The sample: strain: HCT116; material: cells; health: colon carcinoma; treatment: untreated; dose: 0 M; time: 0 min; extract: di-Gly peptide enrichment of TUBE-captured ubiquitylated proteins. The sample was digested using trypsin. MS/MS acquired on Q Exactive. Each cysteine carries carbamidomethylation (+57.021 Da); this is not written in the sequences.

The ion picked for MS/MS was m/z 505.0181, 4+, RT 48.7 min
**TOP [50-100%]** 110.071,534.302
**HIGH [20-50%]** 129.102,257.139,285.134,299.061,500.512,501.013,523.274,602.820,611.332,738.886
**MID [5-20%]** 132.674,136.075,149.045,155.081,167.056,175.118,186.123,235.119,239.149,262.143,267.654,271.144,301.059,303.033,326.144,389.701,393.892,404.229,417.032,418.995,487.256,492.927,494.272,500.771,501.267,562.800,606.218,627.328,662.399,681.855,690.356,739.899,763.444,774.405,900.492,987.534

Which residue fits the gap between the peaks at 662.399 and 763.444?
A residue mass of 101.048, that of threonine (T), matches the observed gap of 101.045.

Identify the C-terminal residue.
Arginine, symbol R.

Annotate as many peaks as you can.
{"immonium H": 110.071, "immonium Y": 136.075, "int(PG)": 155.081, "y(1)": 175.118, "int(GK)": 186.123, "int(PH)": 235.119, "a(2)": 257.139, "b(5)-H2O^2+": 262.143, "y(4)^2+": 267.654, "b(5)^2+": 271.144, "b(2)": 285.134, "int(SHT)": 326.144, "b(8)-H2O^2+": 389.701, "int(FGKA)": 404.229, "y(13)^3+": 492.927, "y(8)^2+": 494.272, "p-H2O^4+": 500.512, "b(5)-H2O": 523.274, "y(4)": 534.302, "y(9)^2+": 562.800, "y(10)^2+": 611.332, "y(17)^3+": 627.328, "y(5)": 662.399, "y(12)-NH3^2+": 681.855, "y(12)^2+": 690.356, "y(13)^2+": 738.886, "y(6)": 763.444, "y(14)^2+": 774.405, "y(8)": 987.534}

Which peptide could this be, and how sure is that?
HFGKAPGTPHSHTKPYVR
Conf.: 0.99
Alternative assignments: none

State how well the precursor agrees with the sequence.
The expected m/z is 505.0183, making the error -0.5 ppm.

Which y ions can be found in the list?
y1, y4, y5, y6, y8, y9, y10, y12, y13, y14 and y17.

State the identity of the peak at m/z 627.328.
m/z 627.328, ion y(17)^3+, the last 17 residues (FGKAPGTPHSHTKPYVR), charge 3+.